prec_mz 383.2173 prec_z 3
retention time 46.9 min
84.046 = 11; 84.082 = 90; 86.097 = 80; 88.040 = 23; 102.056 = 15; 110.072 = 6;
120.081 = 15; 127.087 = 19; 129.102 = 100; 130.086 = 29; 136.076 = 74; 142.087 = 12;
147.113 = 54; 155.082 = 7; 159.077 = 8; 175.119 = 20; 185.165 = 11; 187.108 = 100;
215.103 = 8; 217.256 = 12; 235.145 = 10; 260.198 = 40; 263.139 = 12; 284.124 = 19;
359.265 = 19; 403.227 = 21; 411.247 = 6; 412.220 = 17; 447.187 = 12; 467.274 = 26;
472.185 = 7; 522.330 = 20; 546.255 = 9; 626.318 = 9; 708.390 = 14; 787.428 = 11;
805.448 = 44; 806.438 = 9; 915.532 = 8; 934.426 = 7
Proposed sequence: DVKPGEYVIK
Probability correct: 99%
Other candidates: n/a
Modified residues: none; Molecular formula: C53H86N12O16; Calculated monoisotopic mass: 1146.6285 Da; Matched intensity: 89%; Protein: Protein furry homolog-like (FRYL, O94915); Protein positions: 9-18; Protein's organism: Homo sapiens; Observed mass: 1146.630 Da; Order not fixed by the main ion series: D1-V2, G5-E6
Fragment assignments: 147.113 -> y1, 260.198 -> y2, 359.265 -> y3, 522.330 -> y4, 708.390 -> y6, 805.448 -> y7, 403.227 -> y7++, 467.274 -> y8++, 215.103 -> b2, 626.318 -> b6, 129.102 -> y1-H2O, 130.086 -> y1-NH3, 787.428 -> y7-H2O, 915.532 -> y8-H2O, 88.040 -> a1, 187.108 -> a2, 127.087 -> internal-PG-CO, 155.082 -> internal-PG, 235.145 -> internal-YV-CO, 263.139 -> internal-YV, 284.124 -> internal-PGE, 412.220 -> internal-KPGE, 447.187 -> internal-PGEY, 546.255 -> internal-PGEYV, 84.046 -> imm(E-H2O), 84.082 -> imm(K-NH3), 86.097 -> imm(L/I), 102.056 -> imm(E), 136.076 -> imm(Y)

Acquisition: The specimen is from Homo sapiens. The study maps the MHC class I immunopeptidome of human melanoma to identify tumor antigens for immunotherapy. HLA class I-bound peptides were immunopurified and sequenced by LC-MS/MS, and the peptides were identified against sample-specific databases built from RNA-sequencing. The deposited runs come from several melanoma samples (cell lines or tumor tissues), each injected once or twice, with no treatment groups. Conditions of this sample: extract: MHC class I immunoprecipitated peptides. Data were acquired on peptides that had not been treated with a protease. Instrument used: orbitrap.